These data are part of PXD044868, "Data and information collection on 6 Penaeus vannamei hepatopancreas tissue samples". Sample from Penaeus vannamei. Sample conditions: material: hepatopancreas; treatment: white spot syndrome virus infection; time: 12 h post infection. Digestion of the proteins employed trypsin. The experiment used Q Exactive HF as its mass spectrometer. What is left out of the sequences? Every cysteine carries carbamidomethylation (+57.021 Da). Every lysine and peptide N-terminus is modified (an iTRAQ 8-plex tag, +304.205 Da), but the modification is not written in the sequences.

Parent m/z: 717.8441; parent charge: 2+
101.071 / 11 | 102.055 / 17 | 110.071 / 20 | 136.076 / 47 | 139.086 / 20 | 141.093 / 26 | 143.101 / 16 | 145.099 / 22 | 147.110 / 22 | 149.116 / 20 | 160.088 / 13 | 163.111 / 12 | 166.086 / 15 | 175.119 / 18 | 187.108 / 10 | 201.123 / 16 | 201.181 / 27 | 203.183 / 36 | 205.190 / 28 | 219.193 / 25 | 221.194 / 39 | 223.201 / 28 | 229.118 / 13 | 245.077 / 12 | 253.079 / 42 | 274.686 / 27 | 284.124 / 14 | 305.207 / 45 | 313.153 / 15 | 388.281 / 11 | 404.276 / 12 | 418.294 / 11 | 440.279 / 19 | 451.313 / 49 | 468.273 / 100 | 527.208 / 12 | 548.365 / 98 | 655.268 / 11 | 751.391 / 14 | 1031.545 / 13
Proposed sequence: YPADENQFF (almost certain)
Elemental formula: C60[13C]7H91N14[15N]O20
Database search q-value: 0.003
Cleavage: one end was not made by the enzyme
Marked peaks:
166.086,y1
313.153,y2
468.273,b1
751.391,b4
440.279,a1
284.124,PAD internal
527.208,PADEN internal
655.268,PADENQ internal
101.071,Imm-Q
102.055,Imm-E
136.076,Imm-Y